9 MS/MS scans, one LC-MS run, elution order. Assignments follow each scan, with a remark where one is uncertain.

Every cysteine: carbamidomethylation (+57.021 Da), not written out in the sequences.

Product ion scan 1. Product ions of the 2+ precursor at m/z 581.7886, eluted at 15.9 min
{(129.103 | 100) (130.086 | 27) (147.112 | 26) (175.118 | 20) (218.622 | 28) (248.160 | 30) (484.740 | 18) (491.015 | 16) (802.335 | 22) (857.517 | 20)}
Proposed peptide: KQDANDDKTK 0.60
Peaks accounted for:
  129.10 y1-H2O
  248.16 y2
  130.09 y1-NH3
  147.11 y1

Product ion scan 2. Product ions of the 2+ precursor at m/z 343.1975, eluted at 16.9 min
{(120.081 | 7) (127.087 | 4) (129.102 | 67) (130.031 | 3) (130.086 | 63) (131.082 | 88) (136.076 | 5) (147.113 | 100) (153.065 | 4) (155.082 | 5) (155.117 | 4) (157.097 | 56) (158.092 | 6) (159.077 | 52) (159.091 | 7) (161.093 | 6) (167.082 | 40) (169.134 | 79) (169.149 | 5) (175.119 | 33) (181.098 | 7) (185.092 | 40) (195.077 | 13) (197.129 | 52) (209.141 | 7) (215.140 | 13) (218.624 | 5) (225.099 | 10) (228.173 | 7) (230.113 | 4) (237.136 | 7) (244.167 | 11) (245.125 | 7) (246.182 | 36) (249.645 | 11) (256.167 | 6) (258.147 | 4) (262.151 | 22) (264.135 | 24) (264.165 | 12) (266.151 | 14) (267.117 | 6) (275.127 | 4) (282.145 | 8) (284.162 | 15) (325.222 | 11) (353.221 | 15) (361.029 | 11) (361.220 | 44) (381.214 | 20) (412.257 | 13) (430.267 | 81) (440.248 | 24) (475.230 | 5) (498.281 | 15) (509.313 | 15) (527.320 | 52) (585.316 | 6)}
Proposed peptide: GTPSPVK 0.35
Peaks accounted for:
  147.11 y1
  131.08 a2
  430.27 y4
  129.10 y1-H2O
  130.09 y1-NH3
  527.32 y5
  159.08 b2
  246.18 y2
  264.14 internal-PSP-H2O
  381.21 internal-PSPV
  509.31 y5-H2O
  284.16 internal-SPV
  266.15 internal-SPV-H2O
  412.26 y4-H2O
  264.17 y5++
  325.22 y3-H2O
  282.15 internal-PSP
  228.17 y2-H2O

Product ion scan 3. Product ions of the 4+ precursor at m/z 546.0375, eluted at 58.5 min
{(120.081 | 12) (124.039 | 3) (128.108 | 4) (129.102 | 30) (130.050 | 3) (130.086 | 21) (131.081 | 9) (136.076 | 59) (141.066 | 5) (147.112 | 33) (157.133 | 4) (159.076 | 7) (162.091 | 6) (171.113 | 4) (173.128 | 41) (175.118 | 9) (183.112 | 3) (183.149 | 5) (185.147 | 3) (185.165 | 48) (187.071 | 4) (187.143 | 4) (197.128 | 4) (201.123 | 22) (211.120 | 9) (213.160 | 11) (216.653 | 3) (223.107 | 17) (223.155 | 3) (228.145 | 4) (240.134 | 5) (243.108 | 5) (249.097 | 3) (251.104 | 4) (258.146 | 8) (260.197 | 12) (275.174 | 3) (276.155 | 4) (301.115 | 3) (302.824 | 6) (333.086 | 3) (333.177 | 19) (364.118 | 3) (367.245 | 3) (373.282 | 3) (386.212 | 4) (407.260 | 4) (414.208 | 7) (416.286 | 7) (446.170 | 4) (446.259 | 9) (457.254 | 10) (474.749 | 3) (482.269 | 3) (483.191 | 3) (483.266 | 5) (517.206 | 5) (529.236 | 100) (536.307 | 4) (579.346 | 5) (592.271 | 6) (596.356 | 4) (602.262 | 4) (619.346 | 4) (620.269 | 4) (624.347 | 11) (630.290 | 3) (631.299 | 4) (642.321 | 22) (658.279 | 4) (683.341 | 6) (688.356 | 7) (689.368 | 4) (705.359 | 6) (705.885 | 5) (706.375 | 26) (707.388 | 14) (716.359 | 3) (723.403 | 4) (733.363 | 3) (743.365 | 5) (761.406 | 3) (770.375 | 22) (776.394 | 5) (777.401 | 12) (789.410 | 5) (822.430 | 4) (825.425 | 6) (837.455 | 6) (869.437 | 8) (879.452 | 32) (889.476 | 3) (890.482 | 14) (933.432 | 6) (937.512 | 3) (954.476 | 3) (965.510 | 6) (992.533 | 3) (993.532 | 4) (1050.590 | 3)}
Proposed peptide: ARGEDIEPLRQEVNQLGEK 0.99
Molecular formula: C91H153N29O33
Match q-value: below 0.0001
Residues whose order the peaks leave open: A1-R2, G3-E4, P8-V13, N14-Q15
Peaks accounted for:
  529.24 b5
  147.11 y1
  129.10 y1-H2O
  642.32 b6
  130.09 y1-NH3
  333.18 y3
  624.35 internal-PLRQE
  446.26 y4
  211.12 b2-NH3
  258.15 y2-H2O
  688.36 y6
  414.21 b4
  705.89 y12++
  276.16 y2
  228.15 b2
  386.21 a4
  367.25 internal-PLR
  761.41 y13-H2O++
Likely interfering peptide: VIGDGAYGVLK/2 at m/z 546.31, with b2 213.16, y2 260.20, y4 416.29, y5 579.35, y8 822.43, y9 879.45, y10 992.53

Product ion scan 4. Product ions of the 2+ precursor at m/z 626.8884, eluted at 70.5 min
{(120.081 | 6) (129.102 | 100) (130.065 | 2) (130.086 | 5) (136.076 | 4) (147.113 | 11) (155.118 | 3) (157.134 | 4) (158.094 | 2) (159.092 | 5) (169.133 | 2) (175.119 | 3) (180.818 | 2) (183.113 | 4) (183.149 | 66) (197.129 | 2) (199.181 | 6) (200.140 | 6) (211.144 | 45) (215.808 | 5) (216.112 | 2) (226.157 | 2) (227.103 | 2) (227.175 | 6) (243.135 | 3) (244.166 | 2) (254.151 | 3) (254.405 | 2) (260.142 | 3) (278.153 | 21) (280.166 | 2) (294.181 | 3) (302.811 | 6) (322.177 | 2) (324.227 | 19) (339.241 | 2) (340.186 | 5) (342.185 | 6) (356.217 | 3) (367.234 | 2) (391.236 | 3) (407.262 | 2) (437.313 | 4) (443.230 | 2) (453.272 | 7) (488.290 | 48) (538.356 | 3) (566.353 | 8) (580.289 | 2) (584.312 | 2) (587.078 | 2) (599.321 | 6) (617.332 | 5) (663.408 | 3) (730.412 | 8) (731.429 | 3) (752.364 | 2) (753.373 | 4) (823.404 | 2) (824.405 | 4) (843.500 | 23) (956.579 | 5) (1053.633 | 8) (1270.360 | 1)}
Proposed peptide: AKPILLEPIMK 0.99
Molecular formula: C59H105N13O14S
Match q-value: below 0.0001
Residues whose order the peaks leave open: A1-K2
Peaks accounted for:
  129.10 y1-H2O
  488.29 y4
  843.50 y7
  278.15 y2
  324.23 internal-PIL
  147.11 y1
  566.35 internal-PILLE
  1053.63 y9
  730.41 y6
  453.27 internal-LLEP
  200.14 b2
  599.32 y5-H2O
  342.19 internal-PIM
  340.19 internal-LEP
  617.33 y5
  130.09 y1-NH3
  956.58 y8
  437.31 internal-PILL
  183.11 b2-NH3
  356.22 internal-LLE
  663.41 internal-PILLEP
  260.14 y2-H2O
  391.24 y3
  280.17 b3-NH3
  322.18 internal-LEP-H2O
  339.24 internal-KPI

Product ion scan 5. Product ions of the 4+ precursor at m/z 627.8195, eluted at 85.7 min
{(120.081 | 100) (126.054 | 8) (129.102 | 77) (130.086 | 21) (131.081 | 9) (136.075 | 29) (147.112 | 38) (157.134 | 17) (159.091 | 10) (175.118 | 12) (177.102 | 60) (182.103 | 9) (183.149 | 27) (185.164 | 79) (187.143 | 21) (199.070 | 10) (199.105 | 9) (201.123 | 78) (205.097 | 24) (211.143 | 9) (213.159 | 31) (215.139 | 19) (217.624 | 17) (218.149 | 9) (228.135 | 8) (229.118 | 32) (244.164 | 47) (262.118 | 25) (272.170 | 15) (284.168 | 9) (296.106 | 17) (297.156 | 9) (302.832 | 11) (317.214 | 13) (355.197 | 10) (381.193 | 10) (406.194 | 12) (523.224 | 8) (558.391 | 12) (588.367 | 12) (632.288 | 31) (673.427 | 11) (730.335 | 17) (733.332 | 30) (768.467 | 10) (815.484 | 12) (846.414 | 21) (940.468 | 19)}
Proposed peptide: VLESAIANAEHNDGADIDDLKVAK 0.90
Molecular formula: C106H174N30O40
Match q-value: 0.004
Residues whose order the peaks leave open: V1-L2, E3-D18, L20-K21
Peaks accounted for:
  185.16 a2
  201.12 y2-NH3
  129.10 y1-H2O
  147.11 y1
  213.16 b2
  130.09 y1-NH3
  317.21 y3
  558.39 y5
  673.43 y6
  218.15 y2
Likely interfering peptide: GFGFITPEDGSK/2 at m/z 627.80, with b2 205.10, b3 262.12, y4 406.19, y6 632.29, y7 733.33, y8 846.41

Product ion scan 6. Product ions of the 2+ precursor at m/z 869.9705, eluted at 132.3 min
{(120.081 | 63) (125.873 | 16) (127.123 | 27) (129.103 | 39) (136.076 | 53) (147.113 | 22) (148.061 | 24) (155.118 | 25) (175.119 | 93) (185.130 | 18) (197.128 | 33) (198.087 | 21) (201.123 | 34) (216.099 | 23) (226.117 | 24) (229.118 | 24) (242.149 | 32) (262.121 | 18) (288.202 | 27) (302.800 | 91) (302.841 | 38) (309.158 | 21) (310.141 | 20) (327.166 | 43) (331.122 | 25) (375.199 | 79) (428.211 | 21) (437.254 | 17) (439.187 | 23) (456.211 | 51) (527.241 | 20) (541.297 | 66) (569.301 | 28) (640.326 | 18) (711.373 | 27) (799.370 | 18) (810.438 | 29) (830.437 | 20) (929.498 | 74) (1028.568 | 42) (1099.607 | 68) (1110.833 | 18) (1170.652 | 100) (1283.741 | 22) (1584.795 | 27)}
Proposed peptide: unassigned

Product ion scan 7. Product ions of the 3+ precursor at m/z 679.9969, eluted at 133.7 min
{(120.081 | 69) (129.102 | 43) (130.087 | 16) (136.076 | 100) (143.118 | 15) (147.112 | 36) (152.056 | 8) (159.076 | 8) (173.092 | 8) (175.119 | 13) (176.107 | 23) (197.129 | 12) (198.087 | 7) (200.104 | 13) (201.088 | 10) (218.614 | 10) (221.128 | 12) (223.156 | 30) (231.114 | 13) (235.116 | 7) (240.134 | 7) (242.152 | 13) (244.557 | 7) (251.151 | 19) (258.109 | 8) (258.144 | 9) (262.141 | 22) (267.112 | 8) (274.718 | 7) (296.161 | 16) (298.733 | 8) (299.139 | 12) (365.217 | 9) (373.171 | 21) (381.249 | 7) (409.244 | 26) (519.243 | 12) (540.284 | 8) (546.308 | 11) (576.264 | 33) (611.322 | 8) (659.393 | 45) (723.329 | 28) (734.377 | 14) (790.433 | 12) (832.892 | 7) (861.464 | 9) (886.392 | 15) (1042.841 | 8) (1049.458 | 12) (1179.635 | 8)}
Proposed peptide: HLPPTLMAQYYFGGAEDK 0.99
Molecular formula: C94H136N22O27S
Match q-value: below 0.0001
Residues whose order the peaks leave open: H1-L2, P3-T5, G14-E16
Peaks accounted for:
  136.08 immonium Y
  120.08 immonium F
  659.39 b6
  129.10 y1-H2O
  147.11 y1
  576.26 y6
  223.16 a2
  723.33 y7
  409.24 internal-LPPT
  262.14 y2
  373.17 y3-H2O
  251.15 b2
  130.09 y1-NH3
  296.16 internal-PPT
  886.39 y8
  200.10 internal-AQ
  790.43 b7
  519.24 y5
  1049.46 y9
  546.31 b5
  201.09 internal-AE
  861.46 b8
  611.32 internal-PPTLMA
  258.11 internal-GAE
  540.28 internal-PPTLM
  173.09 internal-AE-CO

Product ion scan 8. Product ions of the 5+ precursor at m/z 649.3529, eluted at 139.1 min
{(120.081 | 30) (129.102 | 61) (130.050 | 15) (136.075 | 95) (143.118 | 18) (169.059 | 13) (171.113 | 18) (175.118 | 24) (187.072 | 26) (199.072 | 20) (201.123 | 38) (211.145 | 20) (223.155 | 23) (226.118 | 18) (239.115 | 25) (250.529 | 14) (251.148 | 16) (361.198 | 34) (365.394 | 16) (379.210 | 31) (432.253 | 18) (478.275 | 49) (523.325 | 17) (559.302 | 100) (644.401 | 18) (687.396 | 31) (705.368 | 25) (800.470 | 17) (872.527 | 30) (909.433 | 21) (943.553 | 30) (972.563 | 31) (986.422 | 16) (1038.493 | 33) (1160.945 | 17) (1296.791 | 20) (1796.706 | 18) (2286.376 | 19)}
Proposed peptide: HIQVTGSEGELGIYPQHTPLLTAIKPGMVR 0.90
Molecular formula: C145H236N40O42S
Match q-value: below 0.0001
Residues whose order the peaks leave open: H1-I2, T5-G9, L11-L21, T22-A23, P26-V29
Peaks accounted for:
  559.30 y5
  136.08 immonium Y
  478.28 b4
  201.12 internal-VT
  361.20 b3-H2O
  1038.49 b10
  379.21 b3
  687.40 y6
  972.56 y9
  187.07 internal-EG
  705.37 b7-H2O
  239.12 internal-HT
  175.12 y1
  223.16 a2
  909.43 b9
  211.15 internal-PL
  171.11 internal-LG
  226.12 internal-PQ
  143.12 internal-LG-CO
  800.47 y7
  251.15 b2
  169.06 internal-EG-H2O

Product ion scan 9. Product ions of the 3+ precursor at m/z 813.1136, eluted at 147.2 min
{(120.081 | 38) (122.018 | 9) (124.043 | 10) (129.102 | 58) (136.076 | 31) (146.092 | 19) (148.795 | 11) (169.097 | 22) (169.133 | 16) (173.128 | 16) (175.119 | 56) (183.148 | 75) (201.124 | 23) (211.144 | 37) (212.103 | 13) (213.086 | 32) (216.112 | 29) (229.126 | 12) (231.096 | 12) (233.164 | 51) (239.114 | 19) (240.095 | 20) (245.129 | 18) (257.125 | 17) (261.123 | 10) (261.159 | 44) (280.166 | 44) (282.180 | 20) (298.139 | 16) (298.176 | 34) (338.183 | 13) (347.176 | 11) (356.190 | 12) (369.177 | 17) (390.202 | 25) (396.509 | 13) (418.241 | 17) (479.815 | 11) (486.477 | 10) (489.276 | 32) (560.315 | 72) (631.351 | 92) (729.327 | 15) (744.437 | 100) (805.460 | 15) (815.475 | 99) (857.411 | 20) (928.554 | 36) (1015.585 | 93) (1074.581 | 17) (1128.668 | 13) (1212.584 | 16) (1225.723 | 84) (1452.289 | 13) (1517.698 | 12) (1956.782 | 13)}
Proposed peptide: QQVKPALGCTEPISLALAAATAAR 0.99
Molecular formula: C105H181N31O33S
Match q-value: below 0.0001
Residues whose order the peaks leave open: K4-E11, T21-A23
Peaks accounted for:
  744.44 y8
  815.48 y9
  1015.59 y11
  631.35 y7
  1225.72 y13
  183.15 internal-PI-CO
  560.32 y6
  175.12 y1
  280.17 internal-PIS-H2O
  211.14 internal-PI
  928.55 y10
  298.18 internal-PIS
  213.09 internal-TE-H2O
  489.28 y5
  201.12 internal-IS
  169.10 internal-PA
  240.10 b2-NH3
  282.18 internal-PAL
  239.11 b2-H2O
  257.13 b2
  418.24 y4
  1212.58 b11
  173.13 internal-IS-CO
  805.46 b8-NH3
  338.18 b3-H2O
  1128.67 y12
  231.10 internal-TE
  229.13 a2
  356.19 b3

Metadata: Organisms in this study: Candida albicans and Proteus mirabilis HI4320. Conditions of this sample: strain: HI4320; medium: KBM cell culture medium; treatment: none (unconditioned medium); time: 5 h. The protease used was trypsin. Instrument for these spectra: Q Exactive HF.